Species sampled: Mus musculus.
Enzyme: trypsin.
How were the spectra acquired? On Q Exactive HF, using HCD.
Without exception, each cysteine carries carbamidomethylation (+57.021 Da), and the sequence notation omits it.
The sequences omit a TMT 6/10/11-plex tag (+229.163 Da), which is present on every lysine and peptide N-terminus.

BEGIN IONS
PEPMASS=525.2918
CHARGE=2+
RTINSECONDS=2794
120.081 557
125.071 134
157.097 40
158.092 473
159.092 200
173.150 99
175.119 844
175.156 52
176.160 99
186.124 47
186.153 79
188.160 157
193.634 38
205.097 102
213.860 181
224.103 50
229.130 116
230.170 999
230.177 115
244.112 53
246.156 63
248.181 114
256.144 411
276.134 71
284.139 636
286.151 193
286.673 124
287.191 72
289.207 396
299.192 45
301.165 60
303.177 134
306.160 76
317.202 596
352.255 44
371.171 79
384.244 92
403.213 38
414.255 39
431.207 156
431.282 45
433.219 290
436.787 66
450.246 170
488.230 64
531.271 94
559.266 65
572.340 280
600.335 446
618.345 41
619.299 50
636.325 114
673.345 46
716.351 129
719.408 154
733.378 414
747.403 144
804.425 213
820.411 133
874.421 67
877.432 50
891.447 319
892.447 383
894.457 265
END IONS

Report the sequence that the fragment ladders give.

Given a precursor m/z of 525.2918 and a charge of 2+, the neutral mass equals 1048.569 Da.

Starting from water plus a proton (19.018), the y series reads from the C-terminus:
y1 175.119: +156.101 = R
y2 246.156: +71.037 = A
y3 303.177: +57.021 = G
y4 450.246: +147.069 = F
y5 636.325: +186.079 = W
y6 733.378: +97.053 = P
Remaining mass between the last y ion and MH+: 316.20 = S with the terminal +229.16

For the b series, read from the N-terminus and start from a proton (1.007):
b1 317.202: +316.195 = S with the terminal +229.16
b2 414.255: +97.053 = P
b3 600.335: +186.080 = W
b4 747.403: +147.068 = F
b5 804.425: +57.022 = G
Whole peptide (MH+, less water) minus the last b ion: 227.14 = a gap consistent with A + R, or L/I + N, or Q + V

Matched peptide: SPWFGAR. Calculated mass: 1048.566 Da.

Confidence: high, 99%
Fragment ions: y1+ 175.12, y2+ 246.16, y3+ 303.18, y4+ 450.25, y5+ 636.33, y6+ 733.38, b1+ 317.20, b2+ 414.26, b3+ 600.34, b4+ 747.40, b5+ 804.43, y1-NH3+ 158.09, y2-NH3+ 229.13, y3-NH3+ 286.15, y4-NH3+ 433.22, y5-NH3+ 619.30, y6-NH3+ 716.35, a1+ 289.21, a3+ 572.34, a4+ 719.41, internal FG 205.10, internal PW-CO 256.14, internal FGA 276.13, internal PW 284.14, internal PWF 431.21, internal PWFG 488.23, internal PWFGA 559.27, F immonium 120.08, W immonium 159.09, tag ion 230.17